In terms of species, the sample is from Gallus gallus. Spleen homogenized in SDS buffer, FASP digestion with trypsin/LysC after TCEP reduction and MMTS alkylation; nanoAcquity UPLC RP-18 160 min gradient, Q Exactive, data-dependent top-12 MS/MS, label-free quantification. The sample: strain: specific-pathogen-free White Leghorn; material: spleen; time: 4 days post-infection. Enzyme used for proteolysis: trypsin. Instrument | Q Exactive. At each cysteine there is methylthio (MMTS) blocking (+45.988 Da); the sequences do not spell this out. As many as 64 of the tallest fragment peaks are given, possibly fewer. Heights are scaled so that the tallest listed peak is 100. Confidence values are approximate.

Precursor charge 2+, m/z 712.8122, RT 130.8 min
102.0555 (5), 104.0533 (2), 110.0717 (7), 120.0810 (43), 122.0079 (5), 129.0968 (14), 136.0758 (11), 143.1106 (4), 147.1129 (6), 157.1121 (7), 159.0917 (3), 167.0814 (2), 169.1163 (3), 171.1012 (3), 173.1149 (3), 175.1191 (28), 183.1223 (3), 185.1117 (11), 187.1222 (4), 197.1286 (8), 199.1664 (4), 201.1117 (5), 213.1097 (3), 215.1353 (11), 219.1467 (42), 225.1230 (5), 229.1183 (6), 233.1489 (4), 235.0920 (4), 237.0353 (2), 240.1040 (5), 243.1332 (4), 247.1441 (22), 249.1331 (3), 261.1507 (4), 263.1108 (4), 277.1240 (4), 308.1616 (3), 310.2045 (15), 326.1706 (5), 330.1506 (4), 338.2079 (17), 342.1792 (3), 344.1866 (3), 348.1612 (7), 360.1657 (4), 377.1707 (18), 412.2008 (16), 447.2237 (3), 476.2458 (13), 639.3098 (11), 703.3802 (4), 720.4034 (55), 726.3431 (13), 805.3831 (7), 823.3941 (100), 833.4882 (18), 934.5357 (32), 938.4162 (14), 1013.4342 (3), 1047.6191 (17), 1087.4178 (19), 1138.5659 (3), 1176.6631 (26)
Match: (-17.03)-QLICDPSYVSDR, 99%
Elemental formula: C60H93N15O21S2
Theoretical neutral mass: 1423.6112 Da
Error: -0.9 ppm
Explained intensity: 36%
Cleavages seen: 8 of 11
Order taken from the database: Q1-L2, V9-D11
Marked peaks:
102.0555 5 unknown
104.0533 2 unknown
110.0717 7 unknown
120.0810 43 unknown
122.0079 5 unknown
129.0968 14 unknown
136.0758 11 Y immonium
143.1106 4 unknown
147.1129 6 unknown
157.1121 7 unknown
159.0917 3 unknown
167.0814 2 unknown
169.1163 3 unknown
171.1012 3 unknown
173.1149 3 unknown
175.1191 28 y(1)
183.1223 3 unknown
185.1117 11 unknown
187.1222 4 unknown
197.1286 8 a(2)
199.1664 4 unknown
201.1117 5 unknown
213.1097 3 unknown
215.1353 11 unknown
219.1467 42 unknown
225.1230 5 b(2)
229.1183 6 unknown
233.1489 4 unknown
235.0920 4 unknown
237.0353 2 unknown
240.1040 5 unknown
243.1332 4 unknown
247.1441 22 unknown
249.1331 3 unknown
261.1507 4 unknown
263.1108 4 unknown
277.1240 4 unknown
308.1616 3 unknown
310.2045 15 unknown
326.1706 5 unknown
330.1506 4 unknown
338.2079 17 b(3)
342.1792 3 unknown
344.1866 3 unknown
348.1612 7 unknown
360.1657 4 unknown
377.1707 18 unknown
412.2008 16 y(7)²⁺
447.2237 3 PSYV internal
476.2458 13 y(4)
639.3098 11 y(5)
703.3802 4 unknown
720.4034 55 unknown
726.3431 13 y(6)
805.3831 7 y(7)-H2O
823.3941 100 y(7)
833.4882 18 unknown
934.5357 32 unknown
938.4162 14 y(8)
1013.4342 3 unknown
1047.6191 17 unknown
1087.4178 19 y(9)
1138.5659 3 unknown
1176.6631 26 unknown